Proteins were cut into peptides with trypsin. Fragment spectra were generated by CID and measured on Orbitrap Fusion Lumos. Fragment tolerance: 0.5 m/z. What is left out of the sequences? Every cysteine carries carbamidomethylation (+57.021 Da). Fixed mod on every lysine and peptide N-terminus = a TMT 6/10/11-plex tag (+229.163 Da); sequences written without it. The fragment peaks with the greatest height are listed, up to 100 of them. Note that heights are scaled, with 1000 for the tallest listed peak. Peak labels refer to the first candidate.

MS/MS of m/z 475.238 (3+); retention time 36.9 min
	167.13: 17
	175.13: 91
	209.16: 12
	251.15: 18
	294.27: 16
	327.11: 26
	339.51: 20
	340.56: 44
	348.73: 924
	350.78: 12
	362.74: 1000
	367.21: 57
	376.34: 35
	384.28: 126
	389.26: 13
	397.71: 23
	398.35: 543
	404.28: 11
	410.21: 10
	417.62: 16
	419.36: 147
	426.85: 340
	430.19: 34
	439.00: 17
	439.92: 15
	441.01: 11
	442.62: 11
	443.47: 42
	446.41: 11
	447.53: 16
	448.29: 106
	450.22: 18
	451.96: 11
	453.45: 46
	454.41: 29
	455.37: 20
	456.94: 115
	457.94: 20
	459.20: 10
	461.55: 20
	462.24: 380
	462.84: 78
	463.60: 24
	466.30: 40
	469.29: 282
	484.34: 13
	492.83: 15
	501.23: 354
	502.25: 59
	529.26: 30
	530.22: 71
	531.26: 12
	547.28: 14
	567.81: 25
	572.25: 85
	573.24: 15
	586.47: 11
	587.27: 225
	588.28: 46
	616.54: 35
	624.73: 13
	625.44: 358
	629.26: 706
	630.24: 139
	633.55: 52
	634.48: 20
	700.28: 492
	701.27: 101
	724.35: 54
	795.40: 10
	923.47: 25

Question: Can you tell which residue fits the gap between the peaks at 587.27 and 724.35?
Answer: A difference of 137.08 is observed; it matches histidine (H), residue mass 137.06.

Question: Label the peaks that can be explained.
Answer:
ion	m/z
y1	175.13
y4	501.23
y5	572.25
y6	629.26
y7	700.28
y8++	419.36
y10++	529.26
b1	367.21
b2	530.22
b3	587.27
b4	724.35
b4++	362.74
b5	795.40
b5++	398.35
b6++	426.85
b7	923.47
b7++	462.24
b9++	567.81
b10++	625.44
parent-H2O+++	469.29
b2 13C	531.26
y5 13C	573.24
b3 13C	588.28
y6 13C	630.24
y7 13C	701.27

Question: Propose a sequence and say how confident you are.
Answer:
- HYGHAGAPNDR, 99%

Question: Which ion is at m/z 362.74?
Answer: Assignment for m/z 362.74: b4++, i.e. the first 4 residues (HYGH), charge 2+.

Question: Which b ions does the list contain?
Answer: b1, b2, b3, b4, b5, b6, b7, b9 and b10.

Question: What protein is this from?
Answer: Xaa-Pro dipeptidase (Pepd, Q5I0D7), residues 255 to 265.